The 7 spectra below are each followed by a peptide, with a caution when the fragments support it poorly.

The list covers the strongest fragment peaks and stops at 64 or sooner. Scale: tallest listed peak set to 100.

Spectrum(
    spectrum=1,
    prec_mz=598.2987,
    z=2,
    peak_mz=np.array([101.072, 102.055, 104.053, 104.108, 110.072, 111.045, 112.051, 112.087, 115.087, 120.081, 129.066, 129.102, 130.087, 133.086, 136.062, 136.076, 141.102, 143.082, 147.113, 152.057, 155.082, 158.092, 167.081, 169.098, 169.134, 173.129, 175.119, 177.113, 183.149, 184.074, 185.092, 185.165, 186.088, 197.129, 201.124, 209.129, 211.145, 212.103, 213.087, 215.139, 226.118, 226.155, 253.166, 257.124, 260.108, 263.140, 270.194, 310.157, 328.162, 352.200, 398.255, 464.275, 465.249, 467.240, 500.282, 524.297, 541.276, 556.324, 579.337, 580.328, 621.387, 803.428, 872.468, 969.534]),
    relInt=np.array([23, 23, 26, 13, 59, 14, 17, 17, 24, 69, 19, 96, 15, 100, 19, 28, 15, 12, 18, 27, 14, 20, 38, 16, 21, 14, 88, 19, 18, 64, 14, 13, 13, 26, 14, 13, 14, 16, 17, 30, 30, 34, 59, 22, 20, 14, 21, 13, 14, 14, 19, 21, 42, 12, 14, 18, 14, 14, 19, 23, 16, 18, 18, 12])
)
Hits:
1. KPS(+79.97)LSSFPPR, 75%
2. KPSLS(+79.97)SFPPR, 10%
3. other, 15%
These differ only in where the modification sits.
Neutral mass: 1194.583 Da
Annotation for the leading candidate:
112.087,imm(R-17)
120.081,imm(F)
158.092,y1-17
175.119,y1
209.129,b2-17
226.155,b2
352.200,y3-17
803.428,y7
872.468,y8-98
969.534,y9-98

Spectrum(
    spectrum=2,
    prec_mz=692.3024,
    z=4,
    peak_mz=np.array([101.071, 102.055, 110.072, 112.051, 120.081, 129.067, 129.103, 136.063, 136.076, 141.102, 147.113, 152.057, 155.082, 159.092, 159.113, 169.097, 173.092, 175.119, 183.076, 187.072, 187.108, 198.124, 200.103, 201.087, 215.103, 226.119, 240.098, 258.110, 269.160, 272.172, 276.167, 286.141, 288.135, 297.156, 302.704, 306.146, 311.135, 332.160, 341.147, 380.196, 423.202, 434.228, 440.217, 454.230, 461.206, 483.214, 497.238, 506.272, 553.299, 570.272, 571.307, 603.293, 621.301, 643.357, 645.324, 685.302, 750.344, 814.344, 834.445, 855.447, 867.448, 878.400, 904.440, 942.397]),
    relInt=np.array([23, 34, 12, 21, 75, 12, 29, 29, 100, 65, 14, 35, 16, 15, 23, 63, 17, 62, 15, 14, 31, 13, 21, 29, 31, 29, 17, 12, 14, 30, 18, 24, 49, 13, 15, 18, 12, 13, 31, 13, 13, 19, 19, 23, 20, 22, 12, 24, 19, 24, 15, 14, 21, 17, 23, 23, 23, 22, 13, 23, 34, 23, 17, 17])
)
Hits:
1. VDAATLPAYEAGS(+79.97)VAEAQQEDFM(+15.99)TR, 50%
2. VDAATLPAY(+79.97)EAGSVAEAQQEDFM(+15.99)TR, 30%
3. VDAAT(+79.97)LPAYEAGSVAEAQQEDFM(+15.99)TR, 10%
These differ only in where the modification sits.
Neutral mass: 2765.180 Da
Annotation for the leading candidate:
101.071,imm(Q)
102.055,imm(E)
120.081,imm(F)
136.076,imm(Y)
175.119,y1
187.108,a2
215.103,b2
258.110,int. DAA
276.167,y2
286.141,b3
332.160,int. PAY
423.202,y3
440.217,b5-18
461.206,int. PAYE
506.272,y4-64
553.299,b6-18
570.272,y4
571.307,b6
621.301,y5-64
685.302,y5
750.344,y6-64
814.344,y6
878.400,y7-64
942.397,y7

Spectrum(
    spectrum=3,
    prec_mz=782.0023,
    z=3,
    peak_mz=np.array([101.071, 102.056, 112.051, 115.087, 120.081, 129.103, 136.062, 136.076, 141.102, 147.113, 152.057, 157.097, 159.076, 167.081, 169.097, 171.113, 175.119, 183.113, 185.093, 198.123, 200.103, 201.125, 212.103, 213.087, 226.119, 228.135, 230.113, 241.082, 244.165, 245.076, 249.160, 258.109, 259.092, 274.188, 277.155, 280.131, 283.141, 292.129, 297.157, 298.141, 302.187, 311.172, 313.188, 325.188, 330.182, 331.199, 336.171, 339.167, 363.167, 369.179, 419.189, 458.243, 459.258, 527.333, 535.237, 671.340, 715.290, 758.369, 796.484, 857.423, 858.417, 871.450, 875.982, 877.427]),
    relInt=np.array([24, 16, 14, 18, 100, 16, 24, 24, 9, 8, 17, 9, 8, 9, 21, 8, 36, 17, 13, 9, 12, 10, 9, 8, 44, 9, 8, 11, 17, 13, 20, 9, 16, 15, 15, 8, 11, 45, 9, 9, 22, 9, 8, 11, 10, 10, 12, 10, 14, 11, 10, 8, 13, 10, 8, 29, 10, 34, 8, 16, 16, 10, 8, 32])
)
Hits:
1. SGFAPSESAQDASS(+79.97)ALSPDQSPK, 35%
2. SGFAPSESAQDAS(+79.97)SALSPDQSPK, 35%
3. SGFAPSES(+79.97)AQDASSALSPDQSPK, 10%
4. SGFAPS(+79.97)ESAQDASSALSPDQSPK, 5%
These differ only in where the modification sits.
Neutral mass: 2342.985 Da
Annotation for the leading candidate:
101.071,imm(Q)
102.056,imm(E)
120.081,imm(F)
129.103,y1-18
147.113,y1
157.097,y3-18^2
244.165,y2
292.129,b3
313.188,y3-18
331.199,y3
336.171,y6^2
363.167,b4
459.258,y4
671.340,y6
758.369,y7
871.450,y8

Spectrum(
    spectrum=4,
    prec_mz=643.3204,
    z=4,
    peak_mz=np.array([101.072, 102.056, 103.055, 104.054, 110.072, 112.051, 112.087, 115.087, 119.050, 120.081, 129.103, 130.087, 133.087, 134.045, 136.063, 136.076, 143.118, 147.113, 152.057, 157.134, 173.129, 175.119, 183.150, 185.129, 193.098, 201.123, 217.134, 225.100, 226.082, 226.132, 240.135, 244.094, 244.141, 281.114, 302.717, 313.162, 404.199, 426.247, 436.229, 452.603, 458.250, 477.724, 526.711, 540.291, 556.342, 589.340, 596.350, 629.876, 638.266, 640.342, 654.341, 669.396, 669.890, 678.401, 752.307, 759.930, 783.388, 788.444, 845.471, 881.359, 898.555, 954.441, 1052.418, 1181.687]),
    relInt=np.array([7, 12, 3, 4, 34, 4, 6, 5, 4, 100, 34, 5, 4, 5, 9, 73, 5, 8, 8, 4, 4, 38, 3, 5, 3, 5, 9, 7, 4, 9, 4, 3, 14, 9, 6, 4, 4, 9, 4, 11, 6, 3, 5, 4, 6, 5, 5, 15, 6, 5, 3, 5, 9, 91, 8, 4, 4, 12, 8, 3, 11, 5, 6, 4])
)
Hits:
1. RSS(+79.97)INNENGYPFGRPVLASQKR, 85%
2. RS(+79.97)SINNENGYPFGRPVLASQKR, 15%
These differ only in where the modification sits.
Monoisotopic mass: 2569.2551 Da; Error: -1.0 ppm; Neutral mass: 2569.252 Da
Annotation for the leading candidate:
101.072,imm(Q)
102.056,imm(E)
112.087,imm(R-17)
120.081,imm(F)
136.076,imm(Y)
157.134,int. LA-28
175.119,y1
185.129,int. LA
226.082,int. NE-18
226.132,b2-18
244.094,int. NE
244.141,b2
313.162,b3-98
426.247,b4-98
452.603,y12^3
458.250,int. PFGR
477.724,b9-98^2
526.711,b9^2
540.291,b5-98
556.342,y10^2
589.340,y5
629.876,y11^2
638.266,b5
654.341,b6-98
669.396,y12-18^2
669.890,y12-17^2
678.401,y12^2
752.307,b6
759.930,y13^2
783.388,b7-98
788.444,y14^2
845.471,y15^2
881.359,b7
898.555,y8
954.441,b9-98
1052.418,b9

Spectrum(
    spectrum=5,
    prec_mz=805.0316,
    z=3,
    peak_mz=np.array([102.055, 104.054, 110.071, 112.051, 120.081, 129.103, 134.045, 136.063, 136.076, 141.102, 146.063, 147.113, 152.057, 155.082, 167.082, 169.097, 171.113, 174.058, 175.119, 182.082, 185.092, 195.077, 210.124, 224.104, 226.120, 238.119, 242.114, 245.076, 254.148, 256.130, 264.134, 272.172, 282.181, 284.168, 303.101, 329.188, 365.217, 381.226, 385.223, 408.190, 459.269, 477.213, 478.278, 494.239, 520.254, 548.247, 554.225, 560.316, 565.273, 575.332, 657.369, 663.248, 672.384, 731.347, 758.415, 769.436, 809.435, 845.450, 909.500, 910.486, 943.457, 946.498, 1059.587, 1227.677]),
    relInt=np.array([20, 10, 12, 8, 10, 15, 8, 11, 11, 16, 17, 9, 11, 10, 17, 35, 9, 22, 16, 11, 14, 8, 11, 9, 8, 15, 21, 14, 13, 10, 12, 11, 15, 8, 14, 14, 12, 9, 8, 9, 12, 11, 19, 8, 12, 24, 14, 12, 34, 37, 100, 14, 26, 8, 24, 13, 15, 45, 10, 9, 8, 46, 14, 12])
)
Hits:
1. S(+79.97)LASNGAPSPGS(+79.97)PALTSTPTGGLGR, 25%
2. S(+79.97)LASNGAPS(+79.97)PGSPALTSTPTGGLGR, 25%
3. S(+79.97)LAS(+79.97)NGAPSPGSPALTSTPTGGLGR, 15%
4. SLAS(+79.97)NGAPSPGS(+79.97)PALTSTPTGGLGR, 10%
5. other, 25%
These differ only in where the modification sits.
Neutral mass: 2412.073 Da
Annotation for the leading candidate:
175.119,y1
224.104,int. SPG-18
226.120,int. GAP
238.119,int. APS-18
242.114,int. SPG
254.148,b3-98
256.130,int. APS
282.181,int. PAL
329.188,y7^2
385.223,y4-17
459.269,y5
560.316,y6
657.369,y7
663.248,b7-18
758.415,y8
845.450,y9
946.498,y10
1059.587,y11
1227.677,y13

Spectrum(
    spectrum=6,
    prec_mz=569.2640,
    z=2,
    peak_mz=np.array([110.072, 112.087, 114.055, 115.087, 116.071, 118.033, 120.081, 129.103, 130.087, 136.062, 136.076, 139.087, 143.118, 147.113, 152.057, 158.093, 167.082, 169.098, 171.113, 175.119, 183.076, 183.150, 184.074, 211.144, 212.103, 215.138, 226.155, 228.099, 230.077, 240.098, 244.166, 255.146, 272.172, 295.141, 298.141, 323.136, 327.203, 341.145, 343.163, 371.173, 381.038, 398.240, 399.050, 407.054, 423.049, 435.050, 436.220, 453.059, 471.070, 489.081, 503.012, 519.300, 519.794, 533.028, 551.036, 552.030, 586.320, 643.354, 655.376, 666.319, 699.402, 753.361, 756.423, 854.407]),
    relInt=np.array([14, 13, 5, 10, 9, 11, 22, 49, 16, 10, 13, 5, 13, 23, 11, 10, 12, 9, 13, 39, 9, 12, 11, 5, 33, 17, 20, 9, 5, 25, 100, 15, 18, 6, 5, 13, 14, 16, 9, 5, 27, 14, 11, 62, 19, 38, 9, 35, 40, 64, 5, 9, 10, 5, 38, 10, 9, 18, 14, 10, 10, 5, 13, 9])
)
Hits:
1. (+42.01)-AS(+79.97)GTLDNLPK, 70%
2. (+42.01)-ASGT(+79.97)LDNLPK, 30%
These differ only in where the modification sits.
Neutral mass: 1136.513 Da
Annotation for the leading candidate:
114.055,b1
129.103,y1-18
130.087,y1-17
147.113,y1
183.076,b2-98
226.155,y2-18
240.098,b3-98
244.166,y2
341.145,b4-98
586.320,y5
699.402,y6

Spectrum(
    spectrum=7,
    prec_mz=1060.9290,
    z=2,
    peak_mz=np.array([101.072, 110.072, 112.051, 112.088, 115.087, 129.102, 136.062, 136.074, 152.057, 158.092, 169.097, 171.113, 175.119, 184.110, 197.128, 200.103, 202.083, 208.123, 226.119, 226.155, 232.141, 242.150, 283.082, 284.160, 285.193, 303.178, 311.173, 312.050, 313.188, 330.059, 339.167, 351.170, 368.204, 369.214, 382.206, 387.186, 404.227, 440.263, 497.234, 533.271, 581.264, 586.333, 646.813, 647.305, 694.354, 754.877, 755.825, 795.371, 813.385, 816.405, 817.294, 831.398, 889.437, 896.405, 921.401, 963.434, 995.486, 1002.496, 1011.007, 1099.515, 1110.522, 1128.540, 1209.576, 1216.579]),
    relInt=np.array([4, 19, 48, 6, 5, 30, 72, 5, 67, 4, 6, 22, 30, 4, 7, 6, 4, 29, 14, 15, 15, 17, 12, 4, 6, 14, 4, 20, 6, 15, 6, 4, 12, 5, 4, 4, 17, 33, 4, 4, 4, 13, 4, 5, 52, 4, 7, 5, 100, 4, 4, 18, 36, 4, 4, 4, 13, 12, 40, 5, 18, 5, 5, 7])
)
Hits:
1. LGAANSDS(+79.97)VDS(+79.97)LPSNETAGR, 60%
2. LGAANS(+79.97)DSVDS(+79.97)LPSNETAGR, 20%
3. LGAANSDS(+79.97)VDSLPS(+79.97)NETAGR, 15%
These differ only in where the modification sits.
Neutral mass: 2119.843 Da
Annotation for the leading candidate:
112.088,imm(R-17)
158.092,y1-17
171.113,b2
175.119,y1
200.103,int. GAA
232.141,y2
242.150,b3
285.193,a4
303.178,y3
313.188,b4
404.227,y4
497.234,b6-17
533.271,y5
813.385,y8-18
831.398,y8
1128.540,y11-98

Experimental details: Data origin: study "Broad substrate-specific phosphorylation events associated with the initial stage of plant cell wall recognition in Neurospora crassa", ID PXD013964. Sample origin: Neurospora crassa. The study asks how Neurospora crassa changes protein phosphorylation in the first minutes after sensing plant cell wall-related sugars. Sucrose-grown wild-type mycelium was starved briefly, then shifted for 2 min to D-galacturonic acid plus L-rhamnose, D-glucose, D-xylose, cellobiose or glucomannodextrins, or kept for 1 h without carbon, with 4 biological replicates. Global proteome and IMAC-enriched phosphoproteome were measured label-free. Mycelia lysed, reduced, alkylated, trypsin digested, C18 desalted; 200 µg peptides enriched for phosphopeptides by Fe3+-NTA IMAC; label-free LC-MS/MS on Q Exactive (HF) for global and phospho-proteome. The digest was prepared with trypsin.